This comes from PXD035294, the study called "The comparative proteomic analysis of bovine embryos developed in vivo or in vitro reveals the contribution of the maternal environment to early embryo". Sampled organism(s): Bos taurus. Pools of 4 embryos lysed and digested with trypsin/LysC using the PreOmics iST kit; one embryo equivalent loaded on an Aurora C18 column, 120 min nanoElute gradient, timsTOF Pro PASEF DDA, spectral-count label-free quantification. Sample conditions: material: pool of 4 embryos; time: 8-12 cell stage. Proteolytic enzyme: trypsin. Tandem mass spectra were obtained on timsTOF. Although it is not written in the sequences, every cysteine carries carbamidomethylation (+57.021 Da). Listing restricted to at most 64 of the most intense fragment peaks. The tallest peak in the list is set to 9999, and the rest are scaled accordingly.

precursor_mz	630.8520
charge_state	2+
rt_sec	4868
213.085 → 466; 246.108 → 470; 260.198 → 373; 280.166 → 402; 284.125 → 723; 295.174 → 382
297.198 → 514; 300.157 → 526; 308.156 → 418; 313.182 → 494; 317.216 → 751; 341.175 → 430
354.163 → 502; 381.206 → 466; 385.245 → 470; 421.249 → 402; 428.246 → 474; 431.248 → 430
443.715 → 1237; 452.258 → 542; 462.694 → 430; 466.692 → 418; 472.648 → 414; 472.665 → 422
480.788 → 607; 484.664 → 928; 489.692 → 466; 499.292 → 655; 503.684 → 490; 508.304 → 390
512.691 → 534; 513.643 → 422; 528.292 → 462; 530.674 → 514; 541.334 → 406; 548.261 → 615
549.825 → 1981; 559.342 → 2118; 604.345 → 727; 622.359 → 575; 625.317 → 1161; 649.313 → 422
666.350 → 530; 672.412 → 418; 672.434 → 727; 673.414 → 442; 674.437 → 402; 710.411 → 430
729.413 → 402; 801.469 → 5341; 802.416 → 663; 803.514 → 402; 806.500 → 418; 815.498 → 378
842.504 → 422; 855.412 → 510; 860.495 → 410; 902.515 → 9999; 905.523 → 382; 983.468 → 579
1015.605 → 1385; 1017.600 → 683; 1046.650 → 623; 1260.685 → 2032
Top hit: GSTLTEILEGLK
How sure: 99%
Modifications: none | Theoretical neutral mass: 1259.6973 Da | Error: -6.2 ppm | Cleavages seen: 7 of 11 | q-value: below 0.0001
Ion assignments: y8 at 902.515, y7 at 801.469, y5 at 559.342, y10-H2O^2+ at 549.825, y9 at 1015.605, y3 at 317.216, y6 at 672.434, y9-H2O^2+ at 499.292, int LEG at 300.157, y4-H2O at 428.246, b3 at 246.108, y5-H2O at 541.334, y9^2+ at 508.304, y2 at 260.198